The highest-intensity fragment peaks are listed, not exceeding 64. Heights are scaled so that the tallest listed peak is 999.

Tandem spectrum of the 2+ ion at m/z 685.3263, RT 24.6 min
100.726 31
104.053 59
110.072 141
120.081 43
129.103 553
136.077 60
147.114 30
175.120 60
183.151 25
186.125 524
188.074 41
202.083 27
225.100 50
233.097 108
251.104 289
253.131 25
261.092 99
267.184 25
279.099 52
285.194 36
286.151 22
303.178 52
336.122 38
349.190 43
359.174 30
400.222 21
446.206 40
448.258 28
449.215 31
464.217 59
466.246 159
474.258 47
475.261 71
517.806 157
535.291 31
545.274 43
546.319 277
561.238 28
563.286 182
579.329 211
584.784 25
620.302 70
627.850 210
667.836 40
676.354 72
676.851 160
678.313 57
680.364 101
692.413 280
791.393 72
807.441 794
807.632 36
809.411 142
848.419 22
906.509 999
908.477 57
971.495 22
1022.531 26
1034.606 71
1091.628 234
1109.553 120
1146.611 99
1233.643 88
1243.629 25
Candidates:
1. MESNVEGSFLEK (85%)
Mods: none | Theoretical neutral mass: 1368.6231 Da | Share of listed intensity explained: 19% | Bonds covered: 6 of 11 | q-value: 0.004 | Protein match: Uncharacterized conserved protein, DUF169 family (SAMN02745219_02339, A0A1M6IIP1) | Residues: 237-248 | Precursor neutral mass: 1368.638 Da | Residues the ladder does not order: M1-E2, G7-E11
Peak identities:
- 147.11: y(1)
- 680.36: y(6)
- 809.41: y(7)
- 908.48: y(8)
- 1022.53: y(9)
- 1109.55: y(10)
- 261.09: b(2)
- 561.24: b(5)
- 129.10: y(1)-18
- 791.39: y(7)-18
- 233.10: a(2)
- 104.05: imm M
- 120.08: imm F

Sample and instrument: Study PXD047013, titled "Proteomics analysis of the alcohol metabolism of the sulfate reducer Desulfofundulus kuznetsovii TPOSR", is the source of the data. The sample originates from Desulfofundulus sp. TPOSR. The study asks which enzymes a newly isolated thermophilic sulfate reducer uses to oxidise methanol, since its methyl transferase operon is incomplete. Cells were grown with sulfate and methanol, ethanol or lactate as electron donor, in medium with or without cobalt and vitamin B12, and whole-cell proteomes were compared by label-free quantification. Conditions of this sample: strain: TPOSR (DSM 110707); genome: GCF_011393055.1; material: cells; treatment: methanol (20 mM) as electron donor; time: mid-exponential phase. Digest: trypsin. Fragment spectra were generated by HCD and measured on Orbitrap Exploris 480.